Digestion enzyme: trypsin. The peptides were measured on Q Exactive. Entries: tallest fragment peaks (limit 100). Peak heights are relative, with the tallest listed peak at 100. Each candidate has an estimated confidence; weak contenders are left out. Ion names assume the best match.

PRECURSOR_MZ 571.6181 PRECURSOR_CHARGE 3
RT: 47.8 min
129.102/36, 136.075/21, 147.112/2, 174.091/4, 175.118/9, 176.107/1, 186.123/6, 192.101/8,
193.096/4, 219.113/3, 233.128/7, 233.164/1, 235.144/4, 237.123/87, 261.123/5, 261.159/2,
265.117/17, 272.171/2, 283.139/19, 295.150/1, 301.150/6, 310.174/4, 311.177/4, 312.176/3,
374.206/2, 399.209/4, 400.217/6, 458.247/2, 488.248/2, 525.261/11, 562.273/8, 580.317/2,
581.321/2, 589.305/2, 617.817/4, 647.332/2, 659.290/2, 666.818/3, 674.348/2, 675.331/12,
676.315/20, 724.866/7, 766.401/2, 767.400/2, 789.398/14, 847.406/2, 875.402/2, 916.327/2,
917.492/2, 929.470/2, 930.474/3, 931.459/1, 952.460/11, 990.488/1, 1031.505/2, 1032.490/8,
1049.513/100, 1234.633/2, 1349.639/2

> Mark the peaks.
175.118 y(1), 312.176 y(2), 399.209 y(3), 562.273 y(4), 676.315 y(5), 789.398 y(6), 952.460 y(7), 1049.513 y(8), 525.261 y(8)^2+, 589.305 y(9)^2+, 1234.633 y(10), 617.817 y(10)^2+, 675.331 y(11)^2+, 724.866 y(12)^2+, 265.117 b(2), 295.150 y(2)-NH3, 659.290 y(5)-NH3, 1031.505 y(8)-H2O, 1032.490 y(8)-NH3, 666.818 y(11)-NH3^2+, 237.123 a(2), 186.123 int(GK), 233.128 int(PY-CO), 261.123 int(PY), 301.150 int(N[Deamidated]GK), 374.206 int(PYI), 400.217 int(VN[Deamidated]GK), 488.248 int(PYIN), 136.075 Imm-Y

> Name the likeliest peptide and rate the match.
  TYVN[Deamidated]GKPYINYSHR, probability 99%

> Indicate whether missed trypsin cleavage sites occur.
No.

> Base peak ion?
Peak m/z 1049.513 -> y(8): the last 8 residues (PYINYSHR), charge 1+.